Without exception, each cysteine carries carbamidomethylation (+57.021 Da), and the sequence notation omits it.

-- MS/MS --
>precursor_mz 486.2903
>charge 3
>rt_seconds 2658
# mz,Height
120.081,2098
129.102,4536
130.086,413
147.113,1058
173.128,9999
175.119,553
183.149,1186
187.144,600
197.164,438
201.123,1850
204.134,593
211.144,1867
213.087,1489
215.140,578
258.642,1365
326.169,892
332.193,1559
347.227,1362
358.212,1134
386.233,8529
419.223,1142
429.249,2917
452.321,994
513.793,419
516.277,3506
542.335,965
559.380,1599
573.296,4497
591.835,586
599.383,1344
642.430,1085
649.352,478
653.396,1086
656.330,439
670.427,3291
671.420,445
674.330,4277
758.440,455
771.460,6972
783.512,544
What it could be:
#1 KLPLFALTGPSGAGK (99%)
Mods: none; Explained intensity: 44%; Cleavages seen: 10 of 14; From protein: Nucleoside kinase, CMP and AMP kinase (RAM_02180, A0A9R0NQT4); Protein's organism: Amycolatopsis mediterranei; Neutral mass: 1455.849 Da; Order taken from the database: K1-L4, G12-A13
What each peak is: 147.113 (y1 +K), 204.134 (y2 +G), 332.193 (y4 +GA), 419.223 (y5 +S), 516.277 (y6 +P), 258.642 (y6 2+), 573.296 (y7 +G), 452.321 (b4), 599.383 (b5 +F), 670.427 (b6 +A), 783.512 (b7 +L), 129.102 (y1-H2O), 130.086 (y1-NH3), 656.330 (y8-H2O), 653.396 (b6-NH3), 642.430 (a6), 358.212 (int. PLF), 429.249 (int. PLFA), 542.335 (int. PLFAL), 120.081 (Imm-F)

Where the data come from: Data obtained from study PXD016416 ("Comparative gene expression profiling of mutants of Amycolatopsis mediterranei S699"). Origin (species): Amycolatopsis mediterranei S699. The sample: material: cells. Cleaved with trypsin. What were the spectra measured on? Q Exactive.